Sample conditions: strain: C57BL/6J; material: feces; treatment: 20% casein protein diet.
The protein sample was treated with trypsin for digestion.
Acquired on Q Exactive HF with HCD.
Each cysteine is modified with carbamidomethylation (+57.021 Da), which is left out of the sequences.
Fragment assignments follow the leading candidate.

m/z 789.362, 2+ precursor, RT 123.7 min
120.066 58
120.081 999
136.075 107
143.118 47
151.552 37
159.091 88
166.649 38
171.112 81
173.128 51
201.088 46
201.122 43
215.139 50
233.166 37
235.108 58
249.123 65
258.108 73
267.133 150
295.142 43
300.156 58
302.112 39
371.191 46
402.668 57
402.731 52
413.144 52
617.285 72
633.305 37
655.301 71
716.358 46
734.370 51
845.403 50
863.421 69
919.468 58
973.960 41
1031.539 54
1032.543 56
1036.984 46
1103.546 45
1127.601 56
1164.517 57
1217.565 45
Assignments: {"120.066": "y_1", "267.133": "y_2", "171.112": "b_2", "300.156": "b_3", "371.191": "b_4", "734.370": "b_7", "1164.517": "b_10", "249.123": "y_2-H2O", "716.358": "b_7-H2O", "845.403": "b_8-H2O", "143.118": "a_2", "173.128": "TV-CO internal", "201.088": "EA internal", "201.122": "TV internal", "235.108": "AY internal", "258.108": "GEA internal", "295.142": "FF internal", "302.112": "WD internal", "120.081": "Imm-F", "136.075": "Imm-Y", "159.091": "Imm-W"}
Sequence: LGEAYTVEWDFFT [firm, 99%]
Modifications: none
Theoretical neutral mass: 1576.7086 Da
Share of listed intensity explained: 70%
Bonds covered: 7 of 12
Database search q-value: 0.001
Residues whose order the peaks leave open: L1-G2, Y5-V7, E8-D10